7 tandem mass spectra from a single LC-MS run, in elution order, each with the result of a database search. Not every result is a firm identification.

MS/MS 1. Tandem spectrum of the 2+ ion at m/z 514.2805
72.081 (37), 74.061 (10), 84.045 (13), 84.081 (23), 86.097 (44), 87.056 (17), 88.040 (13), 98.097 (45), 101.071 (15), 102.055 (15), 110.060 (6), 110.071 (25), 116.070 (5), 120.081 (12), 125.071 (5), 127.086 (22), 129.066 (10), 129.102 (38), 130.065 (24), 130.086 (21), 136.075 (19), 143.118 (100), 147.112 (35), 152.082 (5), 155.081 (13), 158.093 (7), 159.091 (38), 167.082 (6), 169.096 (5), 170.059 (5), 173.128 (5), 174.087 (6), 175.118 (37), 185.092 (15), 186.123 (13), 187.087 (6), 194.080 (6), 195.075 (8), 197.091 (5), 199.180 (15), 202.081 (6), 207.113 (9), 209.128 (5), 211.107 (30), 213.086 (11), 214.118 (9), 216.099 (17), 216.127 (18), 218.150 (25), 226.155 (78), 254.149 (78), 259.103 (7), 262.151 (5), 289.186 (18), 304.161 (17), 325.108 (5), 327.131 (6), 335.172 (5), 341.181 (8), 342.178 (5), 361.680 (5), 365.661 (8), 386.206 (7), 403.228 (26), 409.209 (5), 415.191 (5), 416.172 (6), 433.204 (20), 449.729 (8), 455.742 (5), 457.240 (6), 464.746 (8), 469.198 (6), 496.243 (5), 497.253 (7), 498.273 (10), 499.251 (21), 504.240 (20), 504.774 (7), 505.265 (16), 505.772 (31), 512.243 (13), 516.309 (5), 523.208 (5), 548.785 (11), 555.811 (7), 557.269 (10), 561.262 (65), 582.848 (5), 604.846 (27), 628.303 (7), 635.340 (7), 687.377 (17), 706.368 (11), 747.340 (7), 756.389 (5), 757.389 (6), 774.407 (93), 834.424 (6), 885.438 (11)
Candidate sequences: {"[Delta:H(2)C(2)]-VQSGNINAAK": 0.90}
Precursor mass error: +0.6 ppm | Intensity explained: 42%
Interpreted peaks:
m/z 147.112: y_1
m/z 218.150: y_2
m/z 289.186: y_3
m/z 403.228: y_4
m/z 516.309: y_5
m/z 687.377: y_7
m/z 774.407: y_8
m/z 254.149: b_2
m/z 341.181: b_3
m/z 512.243: b_5
m/z 129.102: y_1-H2O
m/z 130.086: y_1-NH3
m/z 386.206: y_4-NH3
m/z 756.389: y_8-H2O
m/z 757.389: y_8-NH3
m/z 885.438: y_9-NH3
m/z 98.097: a_1
m/z 226.155: a_2
m/z 259.103: int. SGN
m/z 342.178: int. NIN
m/z 72.081: imm. V
m/z 84.045: imm. Q-NH3
m/z 84.081: imm. K-NH3
m/z 86.097: imm. L/I
m/z 87.056: imm. N
m/z 101.071: imm. Q

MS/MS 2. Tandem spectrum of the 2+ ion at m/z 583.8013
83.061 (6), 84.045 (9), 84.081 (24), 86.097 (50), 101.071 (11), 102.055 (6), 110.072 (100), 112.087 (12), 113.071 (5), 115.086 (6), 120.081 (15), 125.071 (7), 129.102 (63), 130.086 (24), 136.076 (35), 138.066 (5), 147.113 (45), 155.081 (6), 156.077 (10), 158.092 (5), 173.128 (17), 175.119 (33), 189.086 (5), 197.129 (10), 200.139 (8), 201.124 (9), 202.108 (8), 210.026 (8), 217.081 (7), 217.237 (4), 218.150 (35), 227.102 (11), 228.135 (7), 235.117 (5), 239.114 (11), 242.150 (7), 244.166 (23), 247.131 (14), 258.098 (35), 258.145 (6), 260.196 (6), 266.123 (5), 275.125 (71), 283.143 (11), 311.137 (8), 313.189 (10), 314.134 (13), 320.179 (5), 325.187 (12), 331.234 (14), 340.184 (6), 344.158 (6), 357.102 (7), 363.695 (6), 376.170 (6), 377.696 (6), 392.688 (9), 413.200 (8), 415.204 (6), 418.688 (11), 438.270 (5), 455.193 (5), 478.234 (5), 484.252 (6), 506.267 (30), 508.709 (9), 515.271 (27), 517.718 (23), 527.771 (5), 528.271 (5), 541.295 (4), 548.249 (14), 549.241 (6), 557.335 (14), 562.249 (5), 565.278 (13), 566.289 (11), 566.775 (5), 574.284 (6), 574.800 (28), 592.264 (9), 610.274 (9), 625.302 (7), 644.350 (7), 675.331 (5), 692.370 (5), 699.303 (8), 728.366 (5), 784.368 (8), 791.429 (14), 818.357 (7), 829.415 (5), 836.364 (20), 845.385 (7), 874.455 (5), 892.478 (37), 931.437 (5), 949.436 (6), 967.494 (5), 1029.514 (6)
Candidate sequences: {"HHTFSPEIAK": 0.99}
Precursor mass error: +0.0 ppm | Intensity explained: 55% | Termini: one end was not made by the enzyme
Interpreted peaks:
m/z 147.113: y_1
m/z 218.150: y_2
m/z 331.234: y_3
m/z 791.429: y_7
m/z 892.478: y_8
m/z 515.271: y_9^2+
m/z 275.125: b_2
m/z 376.170: b_3
m/z 610.274: b_5
m/z 836.364: b_7
m/z 418.688: b_7^2+
m/z 129.102: y_1-H2O
m/z 130.086: y_1-NH3
m/z 200.139: y_2-H2O
m/z 201.124: y_2-NH3
m/z 506.267: y_9-H2O^2+
m/z 592.264: b_5-H2O
m/z 818.357: b_7-H2O
m/z 931.437: b_8-H2O
m/z 247.131: a_2
m/z 574.800: p-H2O^2+
m/z 227.102: int. PE
m/z 239.114: int. HT
m/z 314.134: int. SPE
m/z 340.184: int. PEI
m/z 84.045: imm. E-H2O
m/z 84.081: imm. K-NH3
m/z 86.097: imm. L/I
m/z 102.055: imm. E
m/z 110.072: imm. H
m/z 120.081: imm. F

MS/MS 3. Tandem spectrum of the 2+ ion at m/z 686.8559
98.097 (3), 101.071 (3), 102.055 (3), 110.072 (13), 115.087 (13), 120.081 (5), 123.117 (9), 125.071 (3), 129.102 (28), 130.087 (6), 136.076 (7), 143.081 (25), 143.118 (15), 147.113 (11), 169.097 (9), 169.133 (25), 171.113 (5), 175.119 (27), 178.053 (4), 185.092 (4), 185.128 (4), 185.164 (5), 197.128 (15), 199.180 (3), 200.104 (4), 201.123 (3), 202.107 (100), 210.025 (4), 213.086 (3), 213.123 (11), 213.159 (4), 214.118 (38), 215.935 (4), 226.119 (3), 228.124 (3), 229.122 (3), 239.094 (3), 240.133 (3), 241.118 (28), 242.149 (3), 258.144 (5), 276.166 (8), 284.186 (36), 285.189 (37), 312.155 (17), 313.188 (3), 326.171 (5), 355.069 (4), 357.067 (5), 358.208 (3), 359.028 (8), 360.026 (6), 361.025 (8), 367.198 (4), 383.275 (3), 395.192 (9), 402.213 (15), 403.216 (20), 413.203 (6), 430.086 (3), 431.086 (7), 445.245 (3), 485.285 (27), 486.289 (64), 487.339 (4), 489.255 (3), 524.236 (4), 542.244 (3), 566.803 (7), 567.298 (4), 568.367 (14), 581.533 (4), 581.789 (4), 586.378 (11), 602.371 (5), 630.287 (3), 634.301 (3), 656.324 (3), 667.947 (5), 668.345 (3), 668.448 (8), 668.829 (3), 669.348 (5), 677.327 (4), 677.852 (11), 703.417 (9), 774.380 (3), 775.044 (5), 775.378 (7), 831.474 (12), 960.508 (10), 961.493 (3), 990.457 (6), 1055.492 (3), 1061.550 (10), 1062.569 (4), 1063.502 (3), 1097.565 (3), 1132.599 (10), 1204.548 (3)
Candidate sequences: {"[Delta:H(2)C(2)]-VDATEQTDLAKR": 0.80}
Interpreted peaks:
m/z 175.119: y_1
m/z 487.339: y_4
m/z 602.371: y_5
m/z 703.417: y_6
m/z 831.474: y_7
m/z 960.508: y_8
m/z 1061.550: y_9
m/z 1132.599: y_10
m/z 566.803: y_10^2+
m/z 241.118: b_2
m/z 312.155: b_3
m/z 413.203: b_4
m/z 542.244: b_5
m/z 395.192: b_4-H2O
m/z 524.236: b_5-H2O
m/z 98.097: a_1
m/z 213.123: a_2
m/z 677.852: p-H2O^2+
m/z 101.071: imm. Q
m/z 102.055: imm. E

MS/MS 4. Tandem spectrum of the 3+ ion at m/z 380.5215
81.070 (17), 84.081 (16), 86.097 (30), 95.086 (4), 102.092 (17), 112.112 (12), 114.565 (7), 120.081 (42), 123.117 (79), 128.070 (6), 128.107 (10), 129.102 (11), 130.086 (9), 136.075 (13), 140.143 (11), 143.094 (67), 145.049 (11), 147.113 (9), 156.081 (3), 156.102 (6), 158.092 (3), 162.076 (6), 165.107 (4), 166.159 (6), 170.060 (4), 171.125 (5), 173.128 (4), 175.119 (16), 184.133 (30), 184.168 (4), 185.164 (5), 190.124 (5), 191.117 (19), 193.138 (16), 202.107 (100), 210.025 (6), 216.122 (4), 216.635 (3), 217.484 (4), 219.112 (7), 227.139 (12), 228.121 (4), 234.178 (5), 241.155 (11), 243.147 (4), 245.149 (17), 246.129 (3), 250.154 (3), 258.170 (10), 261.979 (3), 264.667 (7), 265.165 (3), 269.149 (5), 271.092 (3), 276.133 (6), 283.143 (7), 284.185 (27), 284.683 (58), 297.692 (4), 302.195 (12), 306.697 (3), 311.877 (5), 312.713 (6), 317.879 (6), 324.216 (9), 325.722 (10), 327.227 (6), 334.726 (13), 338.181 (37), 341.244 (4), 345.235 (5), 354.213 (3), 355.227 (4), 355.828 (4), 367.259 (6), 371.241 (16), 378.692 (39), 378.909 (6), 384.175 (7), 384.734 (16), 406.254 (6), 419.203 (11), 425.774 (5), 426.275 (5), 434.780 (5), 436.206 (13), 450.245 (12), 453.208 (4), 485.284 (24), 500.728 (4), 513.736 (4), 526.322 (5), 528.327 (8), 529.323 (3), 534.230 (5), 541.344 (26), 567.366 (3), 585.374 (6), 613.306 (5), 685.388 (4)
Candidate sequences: {"[Delta:H(2)C(2)]-LEDFRDYR": 0.75}
Interpreted peaks:
m/z 175.119: y_1
m/z 338.181: y_2
m/z 453.208: y_3
m/z 378.692: y_5^2+
m/z 436.206: y_6^2+
m/z 500.728: y_7^2+
m/z 269.149: b_2
m/z 384.175: b_3
m/z 158.092: y_1-NH3
m/z 112.112: a_1
m/z 241.155: a_2
m/z 86.097: imm. L/I
m/z 120.081: imm. F
m/z 136.075: imm. Y

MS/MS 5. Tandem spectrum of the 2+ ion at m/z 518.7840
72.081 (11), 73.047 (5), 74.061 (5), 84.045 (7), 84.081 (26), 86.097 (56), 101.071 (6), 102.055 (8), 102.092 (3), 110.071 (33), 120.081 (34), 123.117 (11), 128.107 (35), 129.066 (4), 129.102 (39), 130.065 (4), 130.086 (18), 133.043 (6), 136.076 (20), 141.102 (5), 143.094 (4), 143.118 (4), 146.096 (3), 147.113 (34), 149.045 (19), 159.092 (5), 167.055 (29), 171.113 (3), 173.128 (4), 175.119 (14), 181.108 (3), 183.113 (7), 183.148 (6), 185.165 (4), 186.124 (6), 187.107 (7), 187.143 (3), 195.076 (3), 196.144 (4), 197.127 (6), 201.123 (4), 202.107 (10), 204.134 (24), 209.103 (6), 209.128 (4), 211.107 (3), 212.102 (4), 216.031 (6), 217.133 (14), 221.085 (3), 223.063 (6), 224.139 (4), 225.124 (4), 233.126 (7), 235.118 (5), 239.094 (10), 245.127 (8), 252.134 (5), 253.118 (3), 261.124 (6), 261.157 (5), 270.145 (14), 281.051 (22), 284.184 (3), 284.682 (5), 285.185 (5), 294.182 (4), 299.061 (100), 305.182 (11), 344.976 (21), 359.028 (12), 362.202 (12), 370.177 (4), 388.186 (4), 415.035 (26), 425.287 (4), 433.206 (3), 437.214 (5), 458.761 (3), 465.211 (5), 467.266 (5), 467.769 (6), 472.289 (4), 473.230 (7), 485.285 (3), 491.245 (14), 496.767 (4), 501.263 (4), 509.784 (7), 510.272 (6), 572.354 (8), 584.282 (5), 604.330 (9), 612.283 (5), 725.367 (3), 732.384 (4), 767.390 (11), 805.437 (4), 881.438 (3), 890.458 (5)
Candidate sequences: {"[Acetyl]-RLLFC[Carbamidomethyl]TGK": 0.80}
Interpreted peaks:
m/z 147.113: y_1
m/z 204.134: y_2
m/z 305.182: y_3
m/z 465.211: y_4
m/z 612.283: y_5
m/z 725.367: y_6
m/z 425.287: b_3
m/z 572.354: b_4
m/z 732.384: b_5
m/z 890.458: b_7
m/z 129.102: y_1-H2O
m/z 130.086: y_1-NH3
m/z 186.124: y_2-H2O
m/z 187.107: y_2-NH3
m/z 437.214: b_7-NH3^2+
m/z 509.784: p-H2O^2+
m/z 510.272: p-NH3^2+
m/z 74.061: imm. T
m/z 84.081: imm. K-NH3
m/z 86.097: imm. L/I
m/z 120.081: imm. F
m/z 133.043: imm. C(cam)

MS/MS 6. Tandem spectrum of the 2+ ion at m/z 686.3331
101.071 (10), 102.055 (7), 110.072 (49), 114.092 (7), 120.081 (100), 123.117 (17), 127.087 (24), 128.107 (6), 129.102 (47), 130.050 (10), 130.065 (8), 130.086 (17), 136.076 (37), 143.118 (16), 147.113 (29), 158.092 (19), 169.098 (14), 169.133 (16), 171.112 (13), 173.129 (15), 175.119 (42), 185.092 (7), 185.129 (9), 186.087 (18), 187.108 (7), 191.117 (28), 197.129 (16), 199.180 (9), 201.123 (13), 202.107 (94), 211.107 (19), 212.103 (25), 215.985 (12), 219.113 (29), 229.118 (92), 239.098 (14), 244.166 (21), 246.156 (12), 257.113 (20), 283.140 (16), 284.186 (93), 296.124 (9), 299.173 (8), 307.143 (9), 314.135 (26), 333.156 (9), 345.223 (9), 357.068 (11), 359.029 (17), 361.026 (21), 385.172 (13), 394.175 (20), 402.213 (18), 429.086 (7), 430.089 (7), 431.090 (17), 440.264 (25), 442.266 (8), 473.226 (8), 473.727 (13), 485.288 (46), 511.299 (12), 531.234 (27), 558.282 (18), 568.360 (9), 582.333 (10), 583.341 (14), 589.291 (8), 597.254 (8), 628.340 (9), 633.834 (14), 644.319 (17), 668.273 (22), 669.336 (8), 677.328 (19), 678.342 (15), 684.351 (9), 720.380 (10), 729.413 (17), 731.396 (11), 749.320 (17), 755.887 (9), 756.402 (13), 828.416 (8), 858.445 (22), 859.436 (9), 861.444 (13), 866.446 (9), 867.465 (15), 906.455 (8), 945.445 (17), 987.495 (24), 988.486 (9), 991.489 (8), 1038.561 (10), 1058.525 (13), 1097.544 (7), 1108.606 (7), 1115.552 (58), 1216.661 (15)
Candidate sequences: {"[Acetyl]-DVGAETLLHSC[Carbamidomethyl]K": 0.70}
Interpreted peaks:
m/z 147.113: y_1
m/z 307.143: y_2
m/z 394.175: y_3
m/z 531.234: y_4
m/z 644.319: y_5
m/z 858.445: y_7
m/z 987.495: y_8
m/z 1058.525: y_9
m/z 1115.552: y_10
m/z 558.282: y_10^2+
m/z 257.113: b_2
m/z 314.135: b_3
m/z 385.172: b_4
m/z 129.102: y_1-H2O
m/z 130.086: y_1-NH3
m/z 1097.544: y_10-H2O
m/z 296.124: b_3-H2O
m/z 597.254: b_6-H2O
m/z 130.050: a_1
m/z 229.118: a_2
m/z 677.328: p-H2O^2+
m/z 102.055: imm. E
m/z 110.072: imm. H

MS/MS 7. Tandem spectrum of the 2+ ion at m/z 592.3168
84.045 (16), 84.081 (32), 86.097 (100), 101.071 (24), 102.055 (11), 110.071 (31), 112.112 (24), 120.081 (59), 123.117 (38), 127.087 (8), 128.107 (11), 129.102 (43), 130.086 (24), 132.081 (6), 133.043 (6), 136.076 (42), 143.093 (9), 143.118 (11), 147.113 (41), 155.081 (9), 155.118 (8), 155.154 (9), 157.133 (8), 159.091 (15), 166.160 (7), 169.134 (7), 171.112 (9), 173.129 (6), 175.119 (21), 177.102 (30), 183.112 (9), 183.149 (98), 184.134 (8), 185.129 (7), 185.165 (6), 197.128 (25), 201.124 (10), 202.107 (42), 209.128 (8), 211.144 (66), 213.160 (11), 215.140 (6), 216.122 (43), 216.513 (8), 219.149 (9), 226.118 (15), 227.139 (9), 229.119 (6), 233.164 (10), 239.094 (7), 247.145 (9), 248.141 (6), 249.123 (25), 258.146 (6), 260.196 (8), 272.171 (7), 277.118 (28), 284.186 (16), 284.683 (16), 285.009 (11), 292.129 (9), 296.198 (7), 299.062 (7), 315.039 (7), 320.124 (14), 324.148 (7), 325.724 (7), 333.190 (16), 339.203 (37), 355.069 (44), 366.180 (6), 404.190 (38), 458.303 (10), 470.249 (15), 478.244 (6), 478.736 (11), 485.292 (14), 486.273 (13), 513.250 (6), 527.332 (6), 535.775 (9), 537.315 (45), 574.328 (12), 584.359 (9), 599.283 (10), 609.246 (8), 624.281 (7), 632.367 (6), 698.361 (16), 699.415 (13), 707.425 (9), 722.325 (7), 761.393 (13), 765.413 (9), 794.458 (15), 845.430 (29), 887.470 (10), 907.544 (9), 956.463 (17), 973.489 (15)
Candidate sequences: {"[Delta:H(2)C(2)]-LAQFVEHWK": 0.75}
Interpreted peaks:
m/z 147.113: y_1
m/z 333.190: y_2
m/z 470.249: y_3
m/z 698.361: y_5
m/z 845.430: y_6
m/z 973.489: y_7
m/z 211.144: b_2
m/z 339.203: b_3
m/z 486.273: b_4
m/z 129.102: y_1-H2O
m/z 130.086: y_1-NH3
m/z 956.463: y_7-NH3
m/z 478.244: y_7-H2O^2+
m/z 478.736: y_7-NH3^2+
m/z 112.112: a_1
m/z 183.149: a_2
m/z 84.045: imm. E-H2O
m/z 84.081: imm. K-NH3
m/z 86.097: imm. L/I
m/z 101.071: imm. Q
m/z 102.055: imm. E
m/z 110.071: imm. H
m/z 120.081: imm. F
m/z 159.091: imm. W

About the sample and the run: The sample was taken from Mus musculus. Sample details: strain: C57BL/6; material: jejunum enterocytes. Digest: trypsin. Precursors were fragmented using HCD.